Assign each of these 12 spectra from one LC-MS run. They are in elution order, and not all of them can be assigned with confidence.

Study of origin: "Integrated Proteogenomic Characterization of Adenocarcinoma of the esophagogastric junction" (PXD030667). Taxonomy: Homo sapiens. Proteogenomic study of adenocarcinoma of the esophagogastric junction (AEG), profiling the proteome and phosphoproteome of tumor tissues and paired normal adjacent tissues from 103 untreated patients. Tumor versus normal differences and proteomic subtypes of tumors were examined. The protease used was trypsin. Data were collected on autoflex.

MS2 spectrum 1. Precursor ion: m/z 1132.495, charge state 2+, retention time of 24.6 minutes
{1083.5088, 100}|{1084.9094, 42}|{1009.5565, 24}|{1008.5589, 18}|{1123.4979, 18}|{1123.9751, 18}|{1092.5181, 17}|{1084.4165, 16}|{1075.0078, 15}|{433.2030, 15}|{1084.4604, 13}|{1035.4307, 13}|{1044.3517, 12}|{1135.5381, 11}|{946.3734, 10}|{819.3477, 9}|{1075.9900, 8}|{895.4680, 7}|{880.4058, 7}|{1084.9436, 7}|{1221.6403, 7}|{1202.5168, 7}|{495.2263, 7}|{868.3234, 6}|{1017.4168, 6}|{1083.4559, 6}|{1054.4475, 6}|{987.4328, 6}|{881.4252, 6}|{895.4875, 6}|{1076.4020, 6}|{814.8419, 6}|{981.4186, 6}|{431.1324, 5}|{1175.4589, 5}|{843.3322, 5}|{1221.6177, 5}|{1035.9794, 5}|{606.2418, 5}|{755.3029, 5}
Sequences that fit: {"TNSSDSERS[Phospho]PDLGHSTQIPR": "tentative", "TNSSDS[Phospho]ERSPDLGHSTQIPR": "doubtful"}
Precursor neutral mass: 2262.975 Da
Annotation (best match):
880.4058  y15^2
895.4680  y8
946.3734  b9-98
1008.5589  y9
1044.3517  b9
1083.5088  parent-98^2
1123.4979  parent-18^2
1123.9751  parent-17^2

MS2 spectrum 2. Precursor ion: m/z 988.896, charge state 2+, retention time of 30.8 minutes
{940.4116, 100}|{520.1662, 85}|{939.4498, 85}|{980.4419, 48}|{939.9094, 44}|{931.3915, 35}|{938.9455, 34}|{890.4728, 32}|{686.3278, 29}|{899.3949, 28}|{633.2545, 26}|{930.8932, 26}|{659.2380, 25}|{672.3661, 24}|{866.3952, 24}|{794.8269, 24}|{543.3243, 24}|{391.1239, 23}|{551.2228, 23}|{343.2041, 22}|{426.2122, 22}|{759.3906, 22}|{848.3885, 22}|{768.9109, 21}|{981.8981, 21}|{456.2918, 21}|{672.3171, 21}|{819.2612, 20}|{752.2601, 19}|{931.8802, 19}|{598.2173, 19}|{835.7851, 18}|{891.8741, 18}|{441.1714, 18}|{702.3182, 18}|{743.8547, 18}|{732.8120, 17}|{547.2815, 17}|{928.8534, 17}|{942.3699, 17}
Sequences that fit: {"M[Oxidation]NEEISSDS[Phospho]ESESLAPR": "tentative", "M[Oxidation]NEEISS[Phospho]DSESESLAPR": "doubtful", "M[Oxidation]NEEIS[Phospho]SDSESESLAPR": "doubtful"}
Taxon: Homo sapiens
Precursor neutral mass: 1975.777 Da
Annotation (best match):
343.2041  y3
391.1239  b3
456.2918  y4
520.1662  b4
543.3243  y5
633.2545  b5
672.3661  y6
759.3906  y7
866.3952  y16-98^2
939.9094  parent-98^2

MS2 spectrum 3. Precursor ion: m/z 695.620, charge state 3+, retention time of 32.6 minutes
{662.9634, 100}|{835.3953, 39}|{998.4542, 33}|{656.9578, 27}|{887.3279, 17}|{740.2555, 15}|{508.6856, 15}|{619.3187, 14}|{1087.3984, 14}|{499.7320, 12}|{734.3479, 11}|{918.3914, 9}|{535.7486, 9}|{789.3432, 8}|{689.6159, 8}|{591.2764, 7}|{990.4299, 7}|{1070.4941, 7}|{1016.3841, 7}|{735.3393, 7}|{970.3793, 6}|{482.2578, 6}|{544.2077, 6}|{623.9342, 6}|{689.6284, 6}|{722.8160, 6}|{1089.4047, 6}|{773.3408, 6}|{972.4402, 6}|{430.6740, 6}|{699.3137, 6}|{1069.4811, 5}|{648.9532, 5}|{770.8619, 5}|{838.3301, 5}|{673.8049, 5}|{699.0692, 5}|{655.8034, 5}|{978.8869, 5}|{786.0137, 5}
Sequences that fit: {"TDS[Phospho]REAFEAYTDHATYK": "leaning", "T[Phospho]DSREAFEAYTDHATYK": "doubtful"}
Taxon: Homo sapiens
Precursor neutral mass: 2083.838 Da
Annotation (best match):
482.2578  y4
499.7320  y8^2
508.6856  b8^2
544.2077  b9^2
619.3187  y5
662.9634  parent-98^3
689.6159  parent-18^3
734.3479  y6
740.2555  b6
773.3408  y13^2
789.3432  b7-98
835.3953  y7
887.3279  b7
918.3914  b8-98
998.4542  y8
1016.3841  b8
1069.4811  y9
1087.3984  b9

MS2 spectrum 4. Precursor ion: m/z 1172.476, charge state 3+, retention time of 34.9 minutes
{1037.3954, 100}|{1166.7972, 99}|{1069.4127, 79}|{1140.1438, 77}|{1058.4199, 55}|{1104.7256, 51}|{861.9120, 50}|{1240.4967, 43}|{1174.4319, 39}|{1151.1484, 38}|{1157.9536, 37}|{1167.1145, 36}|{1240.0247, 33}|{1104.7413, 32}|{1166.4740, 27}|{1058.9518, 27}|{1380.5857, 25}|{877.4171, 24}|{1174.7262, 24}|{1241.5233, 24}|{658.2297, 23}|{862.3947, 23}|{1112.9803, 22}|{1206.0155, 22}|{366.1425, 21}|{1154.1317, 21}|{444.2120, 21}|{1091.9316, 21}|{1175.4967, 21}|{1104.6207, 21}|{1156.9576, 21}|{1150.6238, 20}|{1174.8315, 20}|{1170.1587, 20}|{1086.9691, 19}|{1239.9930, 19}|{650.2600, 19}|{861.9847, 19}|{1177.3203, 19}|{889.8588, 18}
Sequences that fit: {"ALEEEEM[Oxidation]EQVGQAEHLEEEHDPS[Phospho]PEEQDR": "tentative"}
Precursor neutral mass: 3514.406 Da
Annotation:
1037.3954  y8
1151.1484  parent-64^3
1166.4740  parent-18^3
1166.7972  parent-17^3
1206.0155  y20^2
1240.0247  b21^2

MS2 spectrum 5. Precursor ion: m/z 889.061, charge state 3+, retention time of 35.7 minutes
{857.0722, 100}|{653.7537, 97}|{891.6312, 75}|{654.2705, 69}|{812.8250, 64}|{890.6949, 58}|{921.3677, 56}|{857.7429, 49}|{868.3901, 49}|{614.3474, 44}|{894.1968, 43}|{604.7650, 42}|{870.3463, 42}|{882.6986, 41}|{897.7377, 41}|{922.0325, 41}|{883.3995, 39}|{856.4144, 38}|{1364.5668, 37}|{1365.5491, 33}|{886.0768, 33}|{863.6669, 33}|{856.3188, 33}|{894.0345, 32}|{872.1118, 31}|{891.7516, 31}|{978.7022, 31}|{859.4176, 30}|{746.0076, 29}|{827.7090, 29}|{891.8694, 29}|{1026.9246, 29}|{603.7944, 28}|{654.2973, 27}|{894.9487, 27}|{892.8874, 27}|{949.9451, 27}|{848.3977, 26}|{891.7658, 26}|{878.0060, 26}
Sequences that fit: {"T[Phospho]PEEMKHSQSM[Oxidation]IEDAQLPLEQK": "tentative", "T[Phospho]PEEM[Oxidation]KHSQSMIEDAQLPLEQK": "doubtful"}
Precursor neutral mass: 2664.161 Da
Annotation (best match):
614.3474  y5
812.8250  b13^2
856.4144  parent-98^3
870.3463  b14^2
883.3995  parent-17^3

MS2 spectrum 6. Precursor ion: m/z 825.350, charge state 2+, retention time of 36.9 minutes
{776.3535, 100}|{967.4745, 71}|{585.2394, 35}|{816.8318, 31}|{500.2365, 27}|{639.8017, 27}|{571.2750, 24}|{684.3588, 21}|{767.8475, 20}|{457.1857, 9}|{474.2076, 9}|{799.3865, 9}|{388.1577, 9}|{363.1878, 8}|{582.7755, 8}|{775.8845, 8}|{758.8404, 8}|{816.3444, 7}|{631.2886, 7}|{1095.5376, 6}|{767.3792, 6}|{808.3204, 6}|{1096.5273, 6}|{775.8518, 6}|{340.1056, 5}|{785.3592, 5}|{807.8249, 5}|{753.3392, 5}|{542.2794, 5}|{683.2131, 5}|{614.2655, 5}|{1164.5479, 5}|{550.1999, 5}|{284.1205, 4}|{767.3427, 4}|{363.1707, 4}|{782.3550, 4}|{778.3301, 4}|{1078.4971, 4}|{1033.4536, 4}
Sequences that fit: {"WSNS[Phospho]QPADLAHMGR": "confident"}
Formula: C66H101N22O24PS
Matched intensity: 77%
Taxon: Homo sapiens
Precursor neutral mass: 1648.685 Da
Annotation:
284.1205  internal PAD
363.1878  y3
388.1577  b3
457.1857  b4-98
500.2365  y4
571.2750  y5
582.7755  y11-98^2
585.2394  b5-98
639.8017  y12-98^2
683.2131  b5
684.3588  y6
753.3392  b7-98
776.3535  parent-98^2
782.3550  y7-17
799.3865  y7
816.3444  parent-18^2
816.8318  parent-17^2
967.4745  y9
1078.4971  y10-17
1095.5376  y10
1164.5479  y11-98

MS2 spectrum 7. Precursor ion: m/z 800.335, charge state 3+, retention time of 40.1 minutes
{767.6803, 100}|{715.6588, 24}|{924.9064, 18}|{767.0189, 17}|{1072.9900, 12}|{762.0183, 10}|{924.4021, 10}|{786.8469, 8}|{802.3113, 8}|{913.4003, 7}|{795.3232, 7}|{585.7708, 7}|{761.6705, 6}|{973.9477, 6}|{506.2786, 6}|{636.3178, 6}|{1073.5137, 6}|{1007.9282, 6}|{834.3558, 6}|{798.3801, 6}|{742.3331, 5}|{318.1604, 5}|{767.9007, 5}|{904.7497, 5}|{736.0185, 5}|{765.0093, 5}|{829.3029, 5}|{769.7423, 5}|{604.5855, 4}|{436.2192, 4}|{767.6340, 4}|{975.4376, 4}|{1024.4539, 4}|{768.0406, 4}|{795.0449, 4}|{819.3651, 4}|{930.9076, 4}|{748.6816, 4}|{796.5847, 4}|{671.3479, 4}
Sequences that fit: {"SS[Phospho]PTVYNSPTDKEDYMTDLR": "leaning", "S[Phospho]SPTVYNSPTDKEDYMTDLR": "doubtful"}
Taxon: Homo sapiens
Precursor neutral mass: 2397.983 Da
Annotation (best match):
318.1604  y5^2
585.7708  y9^2
715.6588  y18^3
742.3331  y12^2
767.6803  parent-98^3
798.3801  y6
829.3029  b7
834.3558  y14-17^2
913.4003  y7
924.4021  y15^2
924.9064  y15^2 iso1
973.9477  y16^2
1024.4539  y17^2
1072.9900  y18^2

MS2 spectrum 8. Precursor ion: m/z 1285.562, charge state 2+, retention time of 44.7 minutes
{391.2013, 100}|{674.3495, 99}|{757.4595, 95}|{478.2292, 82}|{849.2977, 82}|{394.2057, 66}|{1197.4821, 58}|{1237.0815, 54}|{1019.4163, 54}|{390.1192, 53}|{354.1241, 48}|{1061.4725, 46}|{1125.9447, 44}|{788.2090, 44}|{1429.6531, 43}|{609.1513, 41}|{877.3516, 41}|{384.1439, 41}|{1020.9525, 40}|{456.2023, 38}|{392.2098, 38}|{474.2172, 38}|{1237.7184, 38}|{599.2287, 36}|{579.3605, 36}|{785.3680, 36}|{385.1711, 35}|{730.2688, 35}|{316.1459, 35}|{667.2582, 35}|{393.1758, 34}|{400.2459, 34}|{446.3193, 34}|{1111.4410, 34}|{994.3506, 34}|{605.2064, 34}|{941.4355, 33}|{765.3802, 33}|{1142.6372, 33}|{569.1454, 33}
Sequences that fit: {"DEVSDTDSGIILQSGPDS[Phospho]PVSPM[Oxidation]K": "fairly confident"}
Formula: C103H169N26O46PS
Matched intensity: 30%
Taxon: Homo sapiens
Precursor neutral mass: 2569.109 Da
Annotation:
316.1459  a3
391.2013  y3
478.2292  y4
674.3495  y6
849.2977  b8
1019.4163  b10
1061.4725  y20-18^2
1197.4821  y11

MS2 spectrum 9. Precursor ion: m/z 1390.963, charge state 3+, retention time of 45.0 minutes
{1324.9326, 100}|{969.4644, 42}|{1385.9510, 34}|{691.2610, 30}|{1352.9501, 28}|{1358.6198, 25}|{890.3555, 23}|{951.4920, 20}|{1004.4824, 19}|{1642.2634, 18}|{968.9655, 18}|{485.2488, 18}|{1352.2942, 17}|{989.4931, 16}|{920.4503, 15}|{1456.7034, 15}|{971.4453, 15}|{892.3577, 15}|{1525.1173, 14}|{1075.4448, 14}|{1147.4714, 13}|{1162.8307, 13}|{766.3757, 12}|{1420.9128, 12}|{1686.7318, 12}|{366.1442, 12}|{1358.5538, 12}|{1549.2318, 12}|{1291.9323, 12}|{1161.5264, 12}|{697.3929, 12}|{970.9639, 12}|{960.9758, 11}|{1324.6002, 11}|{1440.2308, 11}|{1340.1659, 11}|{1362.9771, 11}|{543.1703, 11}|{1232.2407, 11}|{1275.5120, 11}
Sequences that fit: {"AQPSS[Phospho]PLEGQAEGVETTGSQEAPGGGHSPSPPDQQPIYFR": "tentative", "AQPS[Phospho]SPLEGQAEGVETTGSQEAPGGGHSPSPPDQQPIYFR": "doubtful"}
Precursor neutral mass: 4169.867 Da
Annotation (best match):
485.2488  y3
766.3757  y13^2
890.3555  b8
920.4503  y17^2
951.4920  y7
968.9655  y18^2
969.4644  y18^2 iso1
1004.4824  y19^2
1075.4448  b10
1275.5120  b12

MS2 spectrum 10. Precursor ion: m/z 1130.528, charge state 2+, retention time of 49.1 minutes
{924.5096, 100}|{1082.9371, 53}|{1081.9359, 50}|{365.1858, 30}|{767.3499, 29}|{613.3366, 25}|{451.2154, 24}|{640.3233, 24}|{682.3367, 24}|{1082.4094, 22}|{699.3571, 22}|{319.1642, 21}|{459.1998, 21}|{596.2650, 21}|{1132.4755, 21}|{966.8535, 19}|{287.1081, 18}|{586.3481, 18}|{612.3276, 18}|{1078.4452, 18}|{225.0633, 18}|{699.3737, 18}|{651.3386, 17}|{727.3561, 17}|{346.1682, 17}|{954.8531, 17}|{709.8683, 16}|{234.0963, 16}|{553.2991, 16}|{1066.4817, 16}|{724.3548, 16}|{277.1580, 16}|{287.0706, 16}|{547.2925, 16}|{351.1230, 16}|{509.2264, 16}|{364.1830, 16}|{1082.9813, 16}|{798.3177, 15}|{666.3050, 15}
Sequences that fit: {"SYLYLSPSGNSS[Phospho]PPGSPTLQK": "leaning", "SYLYLSPSGNS[Phospho]SPPGSPTLQK": "doubtful", "SYLYLSPS[Phospho]GNSSPPGSPTLQK": "doubtful", "SYLYLS[Phospho]PSGNSSPPGSPTLQK": "doubtful"}
Taxon: Homo sapiens
Precursor neutral mass: 2259.041 Da
Annotation (best match):
346.1682  b3-18
364.1830  b3
509.2264  b4-18
553.2991  internal YLYL
586.3481  y5
612.3276  a5
640.3233  b5
666.3050  y13-18^2
727.3561  b6
767.3499  y15^2
924.5096  y9

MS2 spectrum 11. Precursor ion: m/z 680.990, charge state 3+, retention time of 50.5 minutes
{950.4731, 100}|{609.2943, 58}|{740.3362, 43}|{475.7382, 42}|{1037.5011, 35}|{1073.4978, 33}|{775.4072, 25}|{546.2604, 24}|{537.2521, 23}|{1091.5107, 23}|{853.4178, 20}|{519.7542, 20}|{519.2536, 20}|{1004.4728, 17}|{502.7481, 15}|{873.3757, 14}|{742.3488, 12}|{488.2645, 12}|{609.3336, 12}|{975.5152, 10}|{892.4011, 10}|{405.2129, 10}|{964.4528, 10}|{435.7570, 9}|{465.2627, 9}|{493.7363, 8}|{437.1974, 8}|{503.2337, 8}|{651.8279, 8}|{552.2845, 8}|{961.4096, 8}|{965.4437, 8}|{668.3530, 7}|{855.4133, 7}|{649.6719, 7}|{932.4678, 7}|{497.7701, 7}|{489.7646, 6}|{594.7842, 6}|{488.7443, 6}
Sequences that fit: {"LGGKPSS[Phospho]PSLSPLMGFGSNK": "leaning", "LGGKPS[Phospho]SPSLSPLMGFGSNK": "doubtful"}
Taxon: Homo sapiens
Precursor neutral mass: 2039.948 Da
Annotation (best match):
405.2129  y4
437.1974  b9-18^2
475.7382  y9^2
493.7363  b10-18^2
502.7481  b10^2
519.2536  y10^2
519.7542  y10^2 iso1
537.2521  b11-18^2
546.2604  b11^2
552.2845  y5
594.7842  b12^2
609.2943  y6
609.3336  b7-98
740.3362  y7
742.3488  y14-18^2
853.4178  y8
873.3757  b9-18
932.4678  y9-18
950.4731  y9
964.4528  y19^2
1004.4728  b10
1037.5011  y10
1073.4978  b11-18
1091.5107  b11

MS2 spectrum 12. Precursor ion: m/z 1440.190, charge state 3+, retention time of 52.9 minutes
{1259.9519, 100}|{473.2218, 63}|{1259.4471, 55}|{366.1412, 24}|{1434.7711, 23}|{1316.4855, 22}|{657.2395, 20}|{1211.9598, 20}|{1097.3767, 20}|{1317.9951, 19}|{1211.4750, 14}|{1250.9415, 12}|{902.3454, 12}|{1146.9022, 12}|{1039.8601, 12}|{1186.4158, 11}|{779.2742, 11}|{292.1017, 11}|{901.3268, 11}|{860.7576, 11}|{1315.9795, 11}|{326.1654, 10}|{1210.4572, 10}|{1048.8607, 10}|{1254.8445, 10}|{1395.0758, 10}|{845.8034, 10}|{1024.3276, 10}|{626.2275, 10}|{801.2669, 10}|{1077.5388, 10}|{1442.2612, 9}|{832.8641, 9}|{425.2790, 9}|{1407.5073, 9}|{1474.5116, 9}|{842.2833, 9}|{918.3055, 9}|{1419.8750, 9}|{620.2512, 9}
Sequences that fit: {"FSEMMNNM[Oxidation]GGDEDVDLPEVDGADDDSQDS[Phospho]DDEKM[Oxidation]PDLE": "tentative", "FSEMMNNM[Oxidation]GGDEDVDLPEVDGADDDS[Phospho]QDSDDEKM[Oxidation]PDLE": "doubtful"}
Precursor neutral mass: 4317.548 Da
Annotation (best match):
473.2218  y4
620.2512  y5
626.2275  b5
1097.3767  b10-18
1210.4572  y22-98^2
1250.9415  y22-17^2
1259.4471  y22^2
1259.9519  y22^2 iso1
1315.9795  y23^2
1316.4855  y23^2 iso1
1407.5073  parent-98^3
1474.5116  b13